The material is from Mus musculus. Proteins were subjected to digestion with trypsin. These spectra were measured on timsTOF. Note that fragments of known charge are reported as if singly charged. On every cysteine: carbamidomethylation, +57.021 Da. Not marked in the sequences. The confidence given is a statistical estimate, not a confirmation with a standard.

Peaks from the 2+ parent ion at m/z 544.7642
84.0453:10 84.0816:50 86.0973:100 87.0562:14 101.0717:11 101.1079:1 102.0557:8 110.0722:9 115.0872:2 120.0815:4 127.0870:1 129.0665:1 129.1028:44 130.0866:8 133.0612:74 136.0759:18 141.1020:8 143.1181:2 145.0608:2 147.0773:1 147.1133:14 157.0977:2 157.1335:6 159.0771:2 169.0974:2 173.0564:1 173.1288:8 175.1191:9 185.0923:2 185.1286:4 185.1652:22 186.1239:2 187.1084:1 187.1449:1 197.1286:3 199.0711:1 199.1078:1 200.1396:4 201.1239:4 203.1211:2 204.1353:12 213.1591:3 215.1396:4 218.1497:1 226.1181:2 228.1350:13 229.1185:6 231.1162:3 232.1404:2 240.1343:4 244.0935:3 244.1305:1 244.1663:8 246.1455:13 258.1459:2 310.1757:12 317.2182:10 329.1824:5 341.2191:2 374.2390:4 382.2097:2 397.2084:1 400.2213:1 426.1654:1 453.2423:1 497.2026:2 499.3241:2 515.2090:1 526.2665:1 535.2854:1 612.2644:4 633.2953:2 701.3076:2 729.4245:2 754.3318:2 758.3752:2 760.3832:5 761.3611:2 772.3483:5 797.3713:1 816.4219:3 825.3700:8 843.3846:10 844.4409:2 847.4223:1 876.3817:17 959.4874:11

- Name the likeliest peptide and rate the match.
  1. EKAEGDAAALN: 0.99

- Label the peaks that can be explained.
  84.0453: Imm-E-18
84.0816: Imm-K-17
86.0973: Imm-L/I
87.0562: Imm-N
101.1079: Imm-K
102.0557: a1
133.0612: y1
228.1350: y2-18
229.1185: y2-17
240.1343: b2-18
244.0935: GDA internal
246.1455: y2
258.1459: b2
329.1824: b3
612.2644: b6-18
701.3076: b7
754.3318: b8-18
772.3483: b8
825.3700: b9-18
843.3846: b9
959.4874: y10

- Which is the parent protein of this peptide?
  Tropomyosin alpha-4 chain (Tpm4, Q6IRU2), residues 43 to 53.

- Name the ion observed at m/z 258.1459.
  At m/z 258.1459 the ion is b2, which denotes the first 2 residues (EK), charge 1+.

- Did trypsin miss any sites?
  The number of missed sites is 1: after K2.